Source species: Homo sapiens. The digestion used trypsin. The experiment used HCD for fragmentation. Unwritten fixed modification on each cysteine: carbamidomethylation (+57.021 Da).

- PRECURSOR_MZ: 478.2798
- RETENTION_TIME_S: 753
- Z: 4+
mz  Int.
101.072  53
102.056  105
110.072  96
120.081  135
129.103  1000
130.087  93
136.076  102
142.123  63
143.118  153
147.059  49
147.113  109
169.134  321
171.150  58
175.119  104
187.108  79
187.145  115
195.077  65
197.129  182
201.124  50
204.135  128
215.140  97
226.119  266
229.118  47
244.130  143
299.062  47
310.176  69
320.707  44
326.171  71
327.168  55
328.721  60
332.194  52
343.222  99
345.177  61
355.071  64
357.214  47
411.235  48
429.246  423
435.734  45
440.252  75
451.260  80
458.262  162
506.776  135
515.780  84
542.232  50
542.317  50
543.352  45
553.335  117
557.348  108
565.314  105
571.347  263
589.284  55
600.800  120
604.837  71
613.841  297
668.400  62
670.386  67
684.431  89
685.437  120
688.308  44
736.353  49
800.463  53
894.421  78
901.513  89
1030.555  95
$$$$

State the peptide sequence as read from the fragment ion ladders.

The precursor at m/z 478.2798, charge 4+, has a neutral mass of 1909.090 Da.

Starting from water plus a proton (19.018), the y series reads from the C-terminus:
y1 147.113: +128.095 = K
y2 204.135: +57.022 = G
y3 332.194: +128.059 = Q
y4 429.246: +97.052 = P
y6 685.437: +256.191 = possibly K + K
y7 800.463: +115.026 = D
y8 901.513: +101.050 = T
y9 1030.555: +129.042 = E
Difference between MH+ and the last y ion: 879.54 = an open gap

b ions, from the N-terminus, starting at a proton (1.007):
b2 215.140: +214.133 = perhaps L/I + T (order unknown)
b4 458.262: +243.122 = perhaps D + K, or R + S (order unknown)
b5 571.347: +113.085 = L/I
b6 684.431: +113.084 = L/I

The complement of y 1030.555 lies 196.12 from b 684.431: perhaps P + V (order unknown)

These singly charged ions give only part of the sequence: (214.133 Da)(243.122 Da)LL(196.12 Da)ETD(256.191 Da)PQGK. L is written for L/I.

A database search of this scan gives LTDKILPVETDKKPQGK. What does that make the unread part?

214.133 = LT (calculated 214.132)
243.122 = DK (calculated 243.122)
196.12 = PV (calculated 196.121)
256.191 = KK (calculated 256.190)
Total: 1909.088 Da calculated, 1909.090 Da from the precursor.

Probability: 99%
Assigned peaks:
147.113: y1+
204.135: y2+
332.194: y3+
429.246: y4+
685.437: y6+
343.222: y6++
800.463: y7+
901.513: y8+
451.260: y8++
1030.555: y9+
515.780: y9++
565.314: y10++
613.841: y11++
670.386: y12++
215.140: b2+
458.262: b4+
571.347: b5+
684.431: b6+
129.103: y1-H2O+
130.087: y1-NH3+
187.108: y2-NH3+
411.235: y4-H2O+
506.776: y9-H2O++
604.837: y11-H2O++
197.129: b2-H2O+
440.252: b4-H2O+
553.335: b5-H2O+
187.145: a2+
543.352: a5+
201.124: internal VE-CO
226.119: internal PQ
229.118: internal VE
244.130: internal DK
326.171: internal PVE
327.168: internal TDK-H2O
345.177: internal TDK
357.214: internal DKI
101.072: imm Q
102.056: imm E